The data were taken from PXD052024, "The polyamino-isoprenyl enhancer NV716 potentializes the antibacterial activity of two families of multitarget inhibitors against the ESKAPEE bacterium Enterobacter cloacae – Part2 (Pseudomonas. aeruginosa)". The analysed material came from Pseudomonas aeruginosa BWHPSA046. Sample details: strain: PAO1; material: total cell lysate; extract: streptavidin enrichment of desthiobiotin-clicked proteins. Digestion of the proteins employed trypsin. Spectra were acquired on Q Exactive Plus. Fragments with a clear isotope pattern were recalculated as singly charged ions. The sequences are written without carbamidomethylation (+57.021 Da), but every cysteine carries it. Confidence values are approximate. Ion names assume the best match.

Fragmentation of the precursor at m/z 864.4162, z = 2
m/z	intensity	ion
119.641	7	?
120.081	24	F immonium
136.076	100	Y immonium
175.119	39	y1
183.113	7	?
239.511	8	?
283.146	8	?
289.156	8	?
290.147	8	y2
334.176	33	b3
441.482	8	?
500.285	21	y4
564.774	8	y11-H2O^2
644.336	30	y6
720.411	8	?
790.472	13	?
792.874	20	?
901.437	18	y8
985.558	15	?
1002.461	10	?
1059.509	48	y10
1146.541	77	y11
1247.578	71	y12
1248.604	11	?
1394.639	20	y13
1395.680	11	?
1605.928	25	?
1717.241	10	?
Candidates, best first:
- GLYFTSGTQEGSPIDR (confidence 0.99)
Modified residues: none
Elemental formula: C75H114N20O27
Explained intensity: 75%
Cleavages seen: 9 of 15
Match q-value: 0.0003
From protein: Type VI secretion system component TssM1 (tssM1, Q9I755)
Organism: Pseudomonas aeruginosa